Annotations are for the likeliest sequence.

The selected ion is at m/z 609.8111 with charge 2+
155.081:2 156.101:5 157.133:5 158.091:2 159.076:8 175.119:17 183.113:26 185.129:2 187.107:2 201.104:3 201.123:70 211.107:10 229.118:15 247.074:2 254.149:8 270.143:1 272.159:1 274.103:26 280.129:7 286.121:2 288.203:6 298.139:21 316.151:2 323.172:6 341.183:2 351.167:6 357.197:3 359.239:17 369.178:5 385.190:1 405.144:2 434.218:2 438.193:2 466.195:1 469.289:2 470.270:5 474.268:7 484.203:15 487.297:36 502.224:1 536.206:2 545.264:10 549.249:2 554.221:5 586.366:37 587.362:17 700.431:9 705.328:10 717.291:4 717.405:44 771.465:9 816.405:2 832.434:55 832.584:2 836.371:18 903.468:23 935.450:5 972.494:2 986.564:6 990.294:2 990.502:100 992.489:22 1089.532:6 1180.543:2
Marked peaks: int AL-CO at 157.133 | y1-NH3 at 158.091 | int SA at 159.076 | y1 at 175.119 | int AL at 185.129 | int VS at 187.107 | a2 at 201.123 | b2-H2O at 211.107 | b2 at 229.118 | int DM at 247.074 | int SAD at 274.103 | y2 at 288.203 | b3-H2O at 298.139 | b3 at 316.151 | y3 at 359.239 | b4-H2O at 369.178 | int SADM at 405.144 | y4-H2O at 469.289 | y4-NH3 at 470.270 | b5-H2O at 484.203 | y4 at 487.297 | y5 at 586.366 | y6 at 717.405 | y7 at 832.434 | y8 at 903.468 | y9-H2O at 972.494 | y9 at 990.502
Match: EVSADMVQALR (confident)
Modifications: none | Elemental formula: C50H87N15O18S | Monoisotopic mass: 1217.6074 Da | Bond coverage: 9 of 10 | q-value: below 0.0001 | Protein match: Selenide, water dikinase (selD, Q6MK42) | Protein positions: 316-326 | Measured neutral mass: 1217.608 Da | Order not shown by the fragments: E1-V2

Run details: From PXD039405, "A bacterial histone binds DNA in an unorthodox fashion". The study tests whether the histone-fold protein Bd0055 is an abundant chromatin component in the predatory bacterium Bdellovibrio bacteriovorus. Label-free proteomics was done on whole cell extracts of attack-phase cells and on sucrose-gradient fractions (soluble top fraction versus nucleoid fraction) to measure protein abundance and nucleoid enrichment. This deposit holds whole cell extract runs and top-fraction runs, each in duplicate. Sample details: organism: Bdellovibrio bacteriovorus; material: cells; extract: whole cell extract; method: Q Exactive, HCD, 120 min gradient. Protein digestion was performed with trypsin. Fragmentation = HCD.